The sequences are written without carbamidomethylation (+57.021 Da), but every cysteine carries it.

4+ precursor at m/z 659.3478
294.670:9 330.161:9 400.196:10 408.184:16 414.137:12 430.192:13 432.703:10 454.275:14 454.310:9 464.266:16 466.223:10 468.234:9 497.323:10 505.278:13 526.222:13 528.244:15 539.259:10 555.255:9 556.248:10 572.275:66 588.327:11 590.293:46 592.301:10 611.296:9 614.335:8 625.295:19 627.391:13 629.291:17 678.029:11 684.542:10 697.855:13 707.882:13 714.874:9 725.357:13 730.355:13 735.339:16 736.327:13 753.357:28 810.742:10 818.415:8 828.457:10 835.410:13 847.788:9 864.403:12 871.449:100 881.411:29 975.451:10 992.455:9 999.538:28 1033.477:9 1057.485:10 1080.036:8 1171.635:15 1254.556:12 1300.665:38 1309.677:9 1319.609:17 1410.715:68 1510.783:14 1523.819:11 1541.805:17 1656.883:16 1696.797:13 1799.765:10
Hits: {"QQVSFYQVLLQEATKPADKDTPK": "probable"}
Modifications: none | Chemical formula: C118H188N30O38 | Theoretical neutral mass: 2633.3701 Da | Intensity explained: 51% | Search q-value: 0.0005 | From protein: Fibronectin type III domain-containing protein 8 (Fndc8, Q9D2H8) | Location: 202-224 | Taxon: Mus musculus | Neutral mass: 2633.362 Da | Order taken from the database: Q1-F5, V8-L9, A13-T14, P16-D18, K19-K23
Labelled peaks: 588.327 -> y5, 294.670 -> y5^2+, 871.449 -> y8, 999.538 -> y9, 1171.635 -> y11, 1300.665 -> y12, 714.874 -> y13^2+, 1541.805 -> y14, 590.293 -> b5, 753.357 -> b6, 881.411 -> b7, 1410.715 -> y13-H2O, 1523.819 -> y14-H2O, 572.275 -> b5-H2O, 735.339 -> b6-H2O, 736.327 -> b6-NH3, 864.403 -> b7-NH3, 725.357 -> a6, 430.192 -> int. QEAT

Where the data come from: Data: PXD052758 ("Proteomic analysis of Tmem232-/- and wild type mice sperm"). Sampled organism(s): Mus musculus. Conditions of this sample: material: sperm from caudal epididymis; time: 8 weeks old; multiplexed genotypes: Tmem232 knockout and wild type. Proteins were proteolysed with trypsin. Acquisition instrument: timsTOF Pro. The software merged each recognised isotope cluster into one peak at charge 1.